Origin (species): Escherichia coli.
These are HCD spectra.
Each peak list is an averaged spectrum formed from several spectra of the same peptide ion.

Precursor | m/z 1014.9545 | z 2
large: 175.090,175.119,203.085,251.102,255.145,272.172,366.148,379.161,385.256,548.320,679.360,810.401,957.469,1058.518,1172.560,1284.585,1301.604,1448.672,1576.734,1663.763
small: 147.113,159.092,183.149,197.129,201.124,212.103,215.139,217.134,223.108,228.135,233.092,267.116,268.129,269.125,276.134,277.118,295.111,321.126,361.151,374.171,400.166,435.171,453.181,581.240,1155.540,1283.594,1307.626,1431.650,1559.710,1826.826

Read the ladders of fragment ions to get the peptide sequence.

The precursor's neutral mass is 2027.894 Da, given m/z 1014.9545 and charge 2+.

y ions: C-terminus first, starting mass water plus a proton (19.018):
y1 175.119: +156.101 = R
y2 272.172: +97.053 = P
y3 385.256: +113.084 = L/I
y4 548.320: +163.064 = Y
y5 679.360: +131.040 = M
y6 810.401: +131.041 = M
y7 957.469: +147.068 = F
y8 1058.518: +101.049 = T
y9 1172.560: +114.042 = N
y10 1301.604: +129.044 = E
y11 1448.672: +147.068 = F
y12 1576.734: +128.062 = Q
y13 1663.763: +87.029 = S
y14 1826.826: +163.063 = Y
Subtract the last y ion from the whole peptide (MH+): 202.08 = a gap consistent with A + M, or C + V, or D + S, or T + T

From the N-terminus, the b series, with one proton (1.007) as its origin:
b2 203.085: +202.078 = a gap consistent with A + M, or C + V, or D + S, or T + T
b3 366.148: +163.063 = Y
b4 453.181: +87.033 = S
b5 581.240: +128.059 = Q

These singly charged ions give only part of the sequence: [gap 202.078]YSQFENTFMMYLPR. Each L may be isoleucine.

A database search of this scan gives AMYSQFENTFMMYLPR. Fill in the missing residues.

- AM: calculated 202.078, observed 202.078
Peptide mass: 2027.894 Da (calculated).

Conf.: confident, 99%
Identified fragments: 175.119: y1; 272.172: y2; 385.256: y3; 548.320: y4; 679.360: y5; 810.401: y6; 957.469: y7; 1058.518: y8; 1172.560: y9; 1301.604: y10; 1448.672: y11; 1576.734: y12; 1663.763: y13; 1826.826: y14; 203.085: b2; 366.148: b3; 453.181: b4; 581.240: b5; 255.145: y2-NH3; 1155.540: y9-NH3; 1283.594: y10-H2O; 1284.585: y10-NH3; 1431.650: y11-NH3; 1559.710: y12-NH3; 435.171: b4-H2O; 175.090: a2; 223.108: internal YS-CO; 233.092: internal YS-H2O; 251.102: internal YS; 267.116: internal MY-CO; 276.134: internal QF; 277.118: internal FE; 295.111: internal MY; 361.151: internal YSQ-H2O; 379.161: internal YSQ